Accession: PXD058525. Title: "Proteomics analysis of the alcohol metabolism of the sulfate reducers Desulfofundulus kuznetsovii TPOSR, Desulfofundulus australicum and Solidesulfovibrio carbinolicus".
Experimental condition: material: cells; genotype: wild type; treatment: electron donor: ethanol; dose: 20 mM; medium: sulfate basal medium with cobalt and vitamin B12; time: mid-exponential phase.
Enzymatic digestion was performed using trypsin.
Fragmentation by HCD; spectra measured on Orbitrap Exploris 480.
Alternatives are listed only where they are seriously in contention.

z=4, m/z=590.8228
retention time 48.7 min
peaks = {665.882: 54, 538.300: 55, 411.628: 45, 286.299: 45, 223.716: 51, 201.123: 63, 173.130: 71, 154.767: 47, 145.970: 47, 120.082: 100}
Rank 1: SLVEPDLFEAALEIMAEAKKR, probability 0.60
Neutral mass: 2359.262 Da
Fragment ions: 120.08 is F immonium | 173.13 is a2 | 201.12 is b2 | 538.30 is y9^2 | 665.88 is y12^2